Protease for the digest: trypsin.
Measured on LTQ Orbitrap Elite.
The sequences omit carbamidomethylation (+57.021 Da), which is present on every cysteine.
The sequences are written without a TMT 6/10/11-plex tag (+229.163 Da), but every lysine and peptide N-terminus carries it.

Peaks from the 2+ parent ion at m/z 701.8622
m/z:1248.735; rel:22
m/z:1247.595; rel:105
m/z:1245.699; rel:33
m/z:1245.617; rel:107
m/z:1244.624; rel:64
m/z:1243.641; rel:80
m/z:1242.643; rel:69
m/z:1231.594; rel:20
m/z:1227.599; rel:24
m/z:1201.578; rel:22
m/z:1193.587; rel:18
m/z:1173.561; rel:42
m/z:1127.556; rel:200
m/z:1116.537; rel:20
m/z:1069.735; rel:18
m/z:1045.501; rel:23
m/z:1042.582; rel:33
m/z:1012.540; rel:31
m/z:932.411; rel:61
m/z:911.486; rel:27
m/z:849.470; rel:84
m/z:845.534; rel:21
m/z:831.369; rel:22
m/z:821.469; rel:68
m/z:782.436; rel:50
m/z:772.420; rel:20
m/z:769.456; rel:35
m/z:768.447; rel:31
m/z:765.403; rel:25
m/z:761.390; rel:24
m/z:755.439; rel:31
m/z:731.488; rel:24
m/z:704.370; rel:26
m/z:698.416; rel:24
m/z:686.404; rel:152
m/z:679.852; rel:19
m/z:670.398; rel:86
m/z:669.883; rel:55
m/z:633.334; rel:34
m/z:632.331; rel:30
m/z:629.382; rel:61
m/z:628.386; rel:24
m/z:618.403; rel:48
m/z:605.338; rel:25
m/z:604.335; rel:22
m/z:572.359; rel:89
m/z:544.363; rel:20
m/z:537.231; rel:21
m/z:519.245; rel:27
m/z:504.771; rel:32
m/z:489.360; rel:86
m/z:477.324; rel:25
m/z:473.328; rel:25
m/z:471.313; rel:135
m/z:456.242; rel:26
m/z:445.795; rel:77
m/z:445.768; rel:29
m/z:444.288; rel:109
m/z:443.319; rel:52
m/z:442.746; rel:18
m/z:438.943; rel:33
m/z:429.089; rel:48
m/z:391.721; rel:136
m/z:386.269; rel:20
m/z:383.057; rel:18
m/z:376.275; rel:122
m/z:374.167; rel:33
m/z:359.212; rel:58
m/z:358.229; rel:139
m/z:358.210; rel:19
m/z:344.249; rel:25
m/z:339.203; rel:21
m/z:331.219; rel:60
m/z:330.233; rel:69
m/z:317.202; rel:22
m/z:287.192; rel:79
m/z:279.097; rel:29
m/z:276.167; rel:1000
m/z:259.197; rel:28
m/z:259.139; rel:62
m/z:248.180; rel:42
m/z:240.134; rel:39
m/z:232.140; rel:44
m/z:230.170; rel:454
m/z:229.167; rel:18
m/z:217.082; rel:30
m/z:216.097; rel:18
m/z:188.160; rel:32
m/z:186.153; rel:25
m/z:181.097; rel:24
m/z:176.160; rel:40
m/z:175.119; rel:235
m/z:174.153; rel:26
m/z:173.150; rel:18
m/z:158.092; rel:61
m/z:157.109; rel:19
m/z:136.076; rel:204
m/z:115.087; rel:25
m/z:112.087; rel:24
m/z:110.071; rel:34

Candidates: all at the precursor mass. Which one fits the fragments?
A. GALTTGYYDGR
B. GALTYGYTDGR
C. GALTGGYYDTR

C = GALTGGYYDTR. Matches among the b and y ions: 10 for A, 10 for B and 14 for C.

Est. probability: 99%
Peak labels:
112.087	immonium R-NH3
136.076	immonium Y
157.109	y1-H2O
158.092	y1-NH3
175.119	y1
216.097	int TGG
217.082	int DT
230.170	intact tag
259.139	y2-NH3
259.197	a1
276.167	y2
279.097	int YD
287.192	b1
330.233	a2
358.229	b2
374.167	y3-NH3
443.319	a3
471.313	b3
537.231	y4-NH3
544.363	a4
572.359	b4
629.382	b5
686.404	b6
821.469	a7
831.369	y7
849.470	b7
932.411	y8
1045.501	y9
1116.537	y10
1127.556	b9